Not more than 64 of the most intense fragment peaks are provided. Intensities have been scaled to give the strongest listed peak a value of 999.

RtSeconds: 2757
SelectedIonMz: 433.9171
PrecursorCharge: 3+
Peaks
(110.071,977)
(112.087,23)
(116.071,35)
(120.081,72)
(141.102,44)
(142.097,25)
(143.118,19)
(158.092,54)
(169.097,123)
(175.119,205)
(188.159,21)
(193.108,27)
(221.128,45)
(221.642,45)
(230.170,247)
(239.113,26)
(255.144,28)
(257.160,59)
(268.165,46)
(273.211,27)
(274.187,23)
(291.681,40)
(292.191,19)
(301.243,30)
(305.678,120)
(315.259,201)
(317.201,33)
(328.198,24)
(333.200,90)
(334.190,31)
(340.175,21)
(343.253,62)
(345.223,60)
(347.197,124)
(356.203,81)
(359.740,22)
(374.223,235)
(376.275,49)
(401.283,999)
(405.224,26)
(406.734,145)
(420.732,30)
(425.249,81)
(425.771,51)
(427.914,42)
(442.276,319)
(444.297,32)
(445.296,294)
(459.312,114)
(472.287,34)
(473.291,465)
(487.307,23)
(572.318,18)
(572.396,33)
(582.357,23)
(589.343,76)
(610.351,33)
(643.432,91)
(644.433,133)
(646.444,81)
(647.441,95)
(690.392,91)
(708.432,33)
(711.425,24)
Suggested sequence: (tmt)-SGVHTFPAVR (0.99)
Elemental formula: C56[13C]4H95N16[15N]O15
Theoretical neutral mass: 1298.7298 Da
Error: -0.3 ppm
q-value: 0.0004
Neutral mass: 1298.729 Da
Marked peaks:
imm(H): 110.07
imm(R-NH3): 112.09
imm(F): 120.08
internal PA-CO: 141.10
y1-NH3: 158.09
internal PA: 169.10
y1: 175.12
y4++: 221.64
whole tag: 230.17
internal HT: 239.11
y2-NH3: 257.16
internal PAV: 268.17
y2: 274.19
b4++: 305.68
b1: 317.20
y3-NH3: 328.20
y3: 345.22
b5-H2O++: 347.20
b5++: 356.20
b2: 374.22
y7-H2O++: 405.22
b6-H2O++: 420.73
y4-NH3: 425.25
parent-H2O+++: 427.91
y4: 442.28
a3: 445.30
b3: 473.29
y5-NH3: 572.32
a4: 582.36
y5: 589.34
b4: 610.35
y6: 690.39

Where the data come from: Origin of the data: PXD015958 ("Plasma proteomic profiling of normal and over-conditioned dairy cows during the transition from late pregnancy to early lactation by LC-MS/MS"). Taxon: Bos taurus. Recorded for this sample: strain: Holstein; material: blood plasma. The proteins underwent trypsin digestion. MS instrument: Q Exactive Plus.